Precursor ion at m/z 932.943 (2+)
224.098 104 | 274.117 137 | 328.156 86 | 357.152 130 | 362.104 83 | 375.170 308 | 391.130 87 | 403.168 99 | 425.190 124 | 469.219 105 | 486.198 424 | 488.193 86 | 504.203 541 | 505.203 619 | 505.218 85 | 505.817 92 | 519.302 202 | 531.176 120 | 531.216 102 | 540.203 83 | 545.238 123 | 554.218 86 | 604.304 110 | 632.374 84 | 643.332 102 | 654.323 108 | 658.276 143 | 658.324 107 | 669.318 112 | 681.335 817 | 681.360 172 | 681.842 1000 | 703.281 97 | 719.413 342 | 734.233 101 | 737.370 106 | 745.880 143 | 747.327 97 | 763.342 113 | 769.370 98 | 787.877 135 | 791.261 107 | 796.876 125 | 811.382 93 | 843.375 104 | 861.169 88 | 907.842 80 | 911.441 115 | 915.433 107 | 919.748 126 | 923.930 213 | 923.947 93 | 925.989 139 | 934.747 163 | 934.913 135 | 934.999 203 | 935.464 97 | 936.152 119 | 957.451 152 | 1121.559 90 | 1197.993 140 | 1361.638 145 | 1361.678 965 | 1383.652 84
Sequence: C[Carbamidomethyl]LTEPGSGSDAASLLTSAK - 60%
Neutral mass: 1863.871 Da
Matched peaks: 519.302 -> y5, 719.413 -> y7 +SL, 604.304 -> y13(2+), 1361.678 -> y15 +PG, 681.360 -> y15(2+), 745.880 -> y16(2+) +E, 274.117 -> b2 +C[Carbamidomethyl]L, 375.170 -> b3 +T, 504.203 -> b4 +E, 658.276 -> b6 +PG, 737.370 -> y16-NH3(2+), 787.877 -> y17-NH3(2+), 357.152 -> b3-H2O, 486.198 -> b4-H2O, 923.947 -> p-H2O(2+)

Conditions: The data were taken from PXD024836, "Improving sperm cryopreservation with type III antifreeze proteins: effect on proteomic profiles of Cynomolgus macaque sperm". Sample conditions: organism: Macaca fascicularis; material: sperm. The sample was digested using trypsin. Source instrument: timsTOF Pro.